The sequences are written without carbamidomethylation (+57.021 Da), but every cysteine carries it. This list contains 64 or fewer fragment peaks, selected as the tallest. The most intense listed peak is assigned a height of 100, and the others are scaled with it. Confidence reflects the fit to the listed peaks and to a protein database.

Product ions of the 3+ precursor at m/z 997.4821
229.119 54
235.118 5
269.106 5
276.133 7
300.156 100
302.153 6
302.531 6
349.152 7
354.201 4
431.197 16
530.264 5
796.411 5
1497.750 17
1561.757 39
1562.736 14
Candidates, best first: {"DIAMVFQNYALYPHMTVAENM[Oxidation]GFALK": "45%", "DIAMVFQNYALYPHM[Oxidation]TVAENMGFALK": "15%", "other": "40%"}
Same sequence; the site is what is uncertain.
Neutral mass: 2989.424 Da
What each peak is, taking the likeliest candidate: 796.411 y7+, 1561.757 y14+, 229.119 b2+, 300.156 b3+, 431.197 b4+, 530.264 b5+, 1497.750 y14-CH4SO+, 235.118 internal PH, 269.106 internal HM, 276.133 internal FQ, 302.153 internal AMV, 349.152 internal NYA

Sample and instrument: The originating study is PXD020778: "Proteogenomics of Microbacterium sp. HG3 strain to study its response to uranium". In terms of species, the sample is from Microbacterium sp. The protease used was trypsin. Instrument: Q Exactive HF.